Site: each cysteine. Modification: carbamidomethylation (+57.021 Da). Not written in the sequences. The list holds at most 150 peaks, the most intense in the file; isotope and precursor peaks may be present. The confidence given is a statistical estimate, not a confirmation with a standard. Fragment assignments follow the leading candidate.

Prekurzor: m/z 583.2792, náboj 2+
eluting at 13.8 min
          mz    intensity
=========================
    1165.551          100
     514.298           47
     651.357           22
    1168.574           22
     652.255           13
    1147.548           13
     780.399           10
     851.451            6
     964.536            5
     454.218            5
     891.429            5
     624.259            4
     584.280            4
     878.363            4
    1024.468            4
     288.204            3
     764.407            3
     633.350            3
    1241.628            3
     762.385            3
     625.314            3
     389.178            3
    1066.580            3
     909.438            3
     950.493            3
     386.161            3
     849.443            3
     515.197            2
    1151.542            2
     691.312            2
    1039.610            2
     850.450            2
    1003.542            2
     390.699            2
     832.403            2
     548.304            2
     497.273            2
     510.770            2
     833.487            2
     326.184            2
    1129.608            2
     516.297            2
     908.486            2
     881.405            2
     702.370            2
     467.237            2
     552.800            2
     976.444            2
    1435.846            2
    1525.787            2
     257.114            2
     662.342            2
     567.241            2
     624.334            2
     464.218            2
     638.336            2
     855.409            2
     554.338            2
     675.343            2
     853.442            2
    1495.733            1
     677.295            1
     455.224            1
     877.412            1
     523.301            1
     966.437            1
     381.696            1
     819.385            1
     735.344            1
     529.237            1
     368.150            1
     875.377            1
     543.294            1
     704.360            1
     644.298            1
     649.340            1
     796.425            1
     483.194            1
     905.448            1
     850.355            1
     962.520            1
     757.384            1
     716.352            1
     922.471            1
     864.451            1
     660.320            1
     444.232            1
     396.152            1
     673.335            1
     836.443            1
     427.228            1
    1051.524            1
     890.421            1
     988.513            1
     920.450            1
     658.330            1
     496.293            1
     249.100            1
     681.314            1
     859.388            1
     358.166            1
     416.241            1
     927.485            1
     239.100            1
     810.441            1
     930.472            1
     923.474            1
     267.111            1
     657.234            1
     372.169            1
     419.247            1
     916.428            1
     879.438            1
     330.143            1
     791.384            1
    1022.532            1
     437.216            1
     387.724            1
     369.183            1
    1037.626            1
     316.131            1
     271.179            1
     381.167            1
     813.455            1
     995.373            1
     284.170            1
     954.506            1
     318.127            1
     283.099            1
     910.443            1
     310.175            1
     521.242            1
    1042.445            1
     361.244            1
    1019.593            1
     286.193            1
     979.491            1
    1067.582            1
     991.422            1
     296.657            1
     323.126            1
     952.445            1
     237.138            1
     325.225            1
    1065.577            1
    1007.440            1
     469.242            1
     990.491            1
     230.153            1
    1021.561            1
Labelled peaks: y2 288.204 | y4 514.298 | y5 651.357 | y5++ 326.184 | y6 780.399 | y6++ 390.699 | y7 909.438 | y8 1024.468 | b2 257.114 | b3 386.161 | b4 515.197 | b5 652.255 | b7 878.363 | b8 991.422 | y2-NH3 271.179 | y4-H2O 496.293 | y4-NH3 497.273 | y5-H2O 633.350 | y6-H2O 762.385 | y6-H2O++ 381.696 | y7-H2O 891.429 | y8-NH3 1007.440 | b2-H2O 239.100 | b3-H2O 368.150 | a3 358.166 | a5 624.259 | a7 850.355 | prec 1165.551 | EEH internal 396.152 | y7 iso1 910.443
Top hit: (+27.99)-LDEEHPELR
Probability correct: 90%
Lower-ranked matches: none
Formula: C49H76N14O19
Calculated monoisotopic mass: 1164.5411 Da
Error: +2.3 ppm
Explained intensity: 56%
Cleavages seen: 7 of 8
From protein: Secernin-1 (Scrn1, Q9CZC8)

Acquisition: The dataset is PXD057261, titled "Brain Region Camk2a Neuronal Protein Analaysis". Species sampled: Mus musculus. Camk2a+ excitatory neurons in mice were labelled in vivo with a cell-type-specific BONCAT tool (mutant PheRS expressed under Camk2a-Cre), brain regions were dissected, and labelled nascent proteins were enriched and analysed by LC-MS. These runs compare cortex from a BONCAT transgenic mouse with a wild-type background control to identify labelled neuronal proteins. Recorded for this sample: extract: BONCAT-labelled protein enrichment (DBCO beads). The proteins were cleaved with trypsin. For these measurements the instrument was timsTOF Pro.